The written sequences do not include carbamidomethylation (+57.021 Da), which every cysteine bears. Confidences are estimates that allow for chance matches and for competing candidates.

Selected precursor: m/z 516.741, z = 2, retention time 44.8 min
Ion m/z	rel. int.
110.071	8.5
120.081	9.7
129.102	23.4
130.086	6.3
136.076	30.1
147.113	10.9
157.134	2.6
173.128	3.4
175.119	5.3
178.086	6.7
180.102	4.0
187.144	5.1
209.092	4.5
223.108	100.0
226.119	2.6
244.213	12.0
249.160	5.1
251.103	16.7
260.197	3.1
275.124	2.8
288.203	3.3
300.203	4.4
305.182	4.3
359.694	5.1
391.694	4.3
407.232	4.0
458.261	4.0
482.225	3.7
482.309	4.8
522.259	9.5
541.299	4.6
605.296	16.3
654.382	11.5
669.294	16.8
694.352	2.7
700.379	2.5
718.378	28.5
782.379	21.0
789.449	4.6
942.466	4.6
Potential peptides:
#1 SYLM[Oxidation]DM[Oxidation]LK (confidence 0.99)
PTMs: oxidation on M4 and oxidation on M6; Theoretical neutral mass: 1031.4668 Da; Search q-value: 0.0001; Protein match: Vacuolar protein sorting 35 (EHI_002990, A0A8U0WP17); Residues: 153-160; Organism: Entamoeba histolytica; Observed mass: 1031.467 Da
Annotation:
* 129.102 = y1-H2O+
* 130.086 = y1-NH3+
* 136.076 = imm Y
* 147.113 = y1+
* 223.108 = a2+
* 251.103 = b2+
* 260.197 = y2+
* 359.694 = y6-CH4SO++
* 391.694 = y6++
* 407.232 = y3+
* 458.261 = y4-CH4SO+
* 522.259 = y4+
* 605.296 = y5-CH4SO+
* 669.294 = y5+
* 718.378 = y6-CH4SO+
* 782.379 = y6+

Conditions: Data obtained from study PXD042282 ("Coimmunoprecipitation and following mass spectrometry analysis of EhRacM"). The origin of the sample is Entamoeba histolytica HM-1:IMSS. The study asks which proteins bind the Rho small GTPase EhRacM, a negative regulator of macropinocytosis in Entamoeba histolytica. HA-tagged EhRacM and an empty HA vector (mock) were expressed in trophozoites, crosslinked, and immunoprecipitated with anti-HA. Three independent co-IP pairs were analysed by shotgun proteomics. Recorded for this sample: strain: HM-1:IMSS; material: trophozoites; genotype: HA-EhRacM overexpression; treatment: DSP crosslinking; medium: BIS medium; extract: anti-HA co-immunoprecipitation eluate. The proteins underwent trypsin digestion. MS used: Orbitrap Fusion Lumos.